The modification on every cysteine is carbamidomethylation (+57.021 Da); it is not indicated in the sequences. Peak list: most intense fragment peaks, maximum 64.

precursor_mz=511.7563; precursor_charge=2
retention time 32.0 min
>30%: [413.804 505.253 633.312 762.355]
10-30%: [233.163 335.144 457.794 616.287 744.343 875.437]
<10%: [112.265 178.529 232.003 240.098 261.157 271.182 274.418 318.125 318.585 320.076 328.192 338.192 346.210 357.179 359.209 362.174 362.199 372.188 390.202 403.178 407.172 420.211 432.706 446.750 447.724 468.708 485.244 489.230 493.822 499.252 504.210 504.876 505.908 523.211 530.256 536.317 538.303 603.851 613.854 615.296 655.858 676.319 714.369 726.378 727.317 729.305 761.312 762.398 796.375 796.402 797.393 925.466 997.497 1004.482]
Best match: FLEQGICR (99%)
Molecular formula: C44H71N13O13S
Theoretical neutral mass: 1021.5015 Da
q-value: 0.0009
Taxon: Homo sapiens
Precursor neutral mass: 1021.498 Da
Order not shown by the fragments: G5-I6, C7-R8
Peak assignments: {"a2": 233.163, "b2": 261.157, "y2-NH3": 318.125, "y2": 335.144, "b3-H2O": 372.188, "b3": 390.202, "y4": 505.253, "y5-NH3": 616.287, "y5": 633.312, "y6-H2O": 744.343, "y6": 762.355, "y7": 875.437}

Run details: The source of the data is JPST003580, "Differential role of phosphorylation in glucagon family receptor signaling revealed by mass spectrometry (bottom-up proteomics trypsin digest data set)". The sample derives from Homo sapiens. Sample conditions: strain: FreeStyle 293-F; material: cells; treatment: vehicle (DMSO); time: 10 min. Proteins were digested with trypsin.